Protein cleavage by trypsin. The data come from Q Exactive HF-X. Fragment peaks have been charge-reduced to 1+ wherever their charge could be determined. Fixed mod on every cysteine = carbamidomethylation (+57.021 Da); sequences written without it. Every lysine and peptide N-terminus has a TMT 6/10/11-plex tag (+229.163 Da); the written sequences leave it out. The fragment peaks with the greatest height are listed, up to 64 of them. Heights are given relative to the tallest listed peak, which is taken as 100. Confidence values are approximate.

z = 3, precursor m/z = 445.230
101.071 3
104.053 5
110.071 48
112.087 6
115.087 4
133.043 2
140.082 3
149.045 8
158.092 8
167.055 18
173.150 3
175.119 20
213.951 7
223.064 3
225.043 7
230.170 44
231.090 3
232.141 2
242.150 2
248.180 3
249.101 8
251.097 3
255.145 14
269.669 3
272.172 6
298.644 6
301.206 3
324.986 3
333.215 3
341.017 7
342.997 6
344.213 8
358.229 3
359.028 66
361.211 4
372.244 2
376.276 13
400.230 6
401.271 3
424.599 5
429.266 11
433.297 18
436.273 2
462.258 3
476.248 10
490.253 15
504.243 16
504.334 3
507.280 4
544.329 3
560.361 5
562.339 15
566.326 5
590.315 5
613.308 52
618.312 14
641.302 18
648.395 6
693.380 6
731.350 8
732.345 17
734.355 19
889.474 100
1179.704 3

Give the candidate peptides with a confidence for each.
NCHMEGK - 0.99

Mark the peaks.
104.05 imm(M), 110.07 imm(H), 133.04 imm(C(cam)), 230.17 whole tag, 344.21 b1+, 376.28 y1+, 433.30 y2+, 476.25 a2+, 504.24 b2+, 544.33 y3-H2O+, 562.34 y3+, 613.31 a3+, 641.30 b3+, 693.38 y4+

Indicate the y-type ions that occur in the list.
y1, y2, y3 and y4.

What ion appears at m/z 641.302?
The peak at m/z 641.302 is assigned to b3+, which represents the first 3 residues (NCH), charge 1+.

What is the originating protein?
Integrin alpha-1 (ITGA1, P56199), residues 687 to 693.